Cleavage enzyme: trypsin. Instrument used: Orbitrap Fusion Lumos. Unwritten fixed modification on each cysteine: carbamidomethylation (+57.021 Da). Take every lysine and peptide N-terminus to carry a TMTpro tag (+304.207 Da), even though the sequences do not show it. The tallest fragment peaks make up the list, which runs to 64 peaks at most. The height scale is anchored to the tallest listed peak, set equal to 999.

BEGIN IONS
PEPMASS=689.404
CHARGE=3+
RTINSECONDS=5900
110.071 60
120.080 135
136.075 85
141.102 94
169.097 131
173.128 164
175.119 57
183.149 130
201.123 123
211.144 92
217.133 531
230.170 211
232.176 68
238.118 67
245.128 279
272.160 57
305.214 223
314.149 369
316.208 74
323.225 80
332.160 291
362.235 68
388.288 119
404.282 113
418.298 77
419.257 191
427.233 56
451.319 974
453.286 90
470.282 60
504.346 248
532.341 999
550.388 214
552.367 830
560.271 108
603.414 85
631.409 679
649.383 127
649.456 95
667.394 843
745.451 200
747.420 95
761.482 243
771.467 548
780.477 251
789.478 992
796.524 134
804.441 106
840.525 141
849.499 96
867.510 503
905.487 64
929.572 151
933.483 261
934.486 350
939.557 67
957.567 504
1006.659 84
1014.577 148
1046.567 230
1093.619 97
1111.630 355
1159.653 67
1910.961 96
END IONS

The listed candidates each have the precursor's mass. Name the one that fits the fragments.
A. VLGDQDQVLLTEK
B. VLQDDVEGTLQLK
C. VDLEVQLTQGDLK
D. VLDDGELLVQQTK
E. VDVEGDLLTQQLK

Candidate D. Matched b and y ions: 3 for A, 2 for B, 2 for C, 8 for D and 4 for E.

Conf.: secure
Assigned peaks: 305.214 = tag ion; 404.282 = b1+; 451.319 = y1+; 552.367 = y2+; 747.420 = b4+; 804.441 = b5+; 905.487 = a6+; 933.483 = b6+; 1046.567 = b7+; 1159.653 = b8+